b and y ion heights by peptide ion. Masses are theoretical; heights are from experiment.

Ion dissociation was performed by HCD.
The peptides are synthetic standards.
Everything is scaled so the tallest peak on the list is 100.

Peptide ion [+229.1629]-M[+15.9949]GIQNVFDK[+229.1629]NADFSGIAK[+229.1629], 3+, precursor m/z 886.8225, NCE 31
376.276, 27 <y1>
377.206, 11 <b1>
434.227, 4 <b2>
447.313, 25 <y2>
547.311, 9 <b3>
560.397, 5 <y3>
617.418, 17 <y4>
704.450, 15 <y5>
754.945, 100 <y10^2>
812.459, 10 <y11^2>
846.961, 11 <b11^2>
851.519, 71 <y6>
885.993, 33 <y12^2>
888.481, 8 <b6>
904.474, 61 <b12^2>
935.527, 6 <y13^2>
966.546, 16 <y7>
978.008, 13 <b13^2>
1037.583, 8 <y8>
1056.578, 20 <y15^2>
1106.577, 8 <b16^2>
1141.631, 26 <y17^2>
1150.576, 23 <b8>
1151.626, 15 <y9>

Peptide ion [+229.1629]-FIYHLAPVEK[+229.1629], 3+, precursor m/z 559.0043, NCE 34
351.223, 25 <y4^2>
376.276, 12 <y1>
377.239, 2 <b1>
386.742, 4 <y5^2>
395.726, 100 <b4^2>
452.268, 29 <b5^2>
487.787, 19 <b6^2>
490.323, 9 <b2>
505.318, 23 <y2>
604.387, 10 <y3>
653.386, 44 <b3>
701.440, 62 <y4>
772.477, 14 <y5>
790.445, 15 <b4>
885.561, 2 <y6>
903.529, 5 <b5>
974.566, 5 <b6>

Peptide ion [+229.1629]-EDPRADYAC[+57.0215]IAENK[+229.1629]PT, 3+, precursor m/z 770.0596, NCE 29
217.118, 1 <y2>
457.232, 4 <b6^2>
474.240, 57 <b2>
654.298, 1 <b9^2>
688.419, 2 <y4>
698.361, 6 <y10^2>
710.840, 2 <b10^2>
746.359, 2 <b11^2>
810.880, 3 <b12^2>
817.462, 1 <y5>
888.499, 2 <y6>
917.970, 100 <y14^2>
1046.530, 1 <b14^2>
1076.521, 3 <b7>
1395.714, 2 <y10>

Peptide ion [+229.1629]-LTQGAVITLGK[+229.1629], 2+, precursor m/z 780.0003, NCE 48
343.254, 100 <b1>
376.276, 27 <y1>
433.297, 51 <y2>
444.302, 47 <b2>
546.381, 23 <y3>
572.361, 32 <b3>
629.382, 63 <b4>
647.429, 18 <y4>
700.419, 69 <b5>
760.513, 9 <y5>
799.488, 25 <b6>
859.581, 1 <y6>
912.572, 5 <b7>
987.640, 2 <y8>
1013.619, 2 <b8>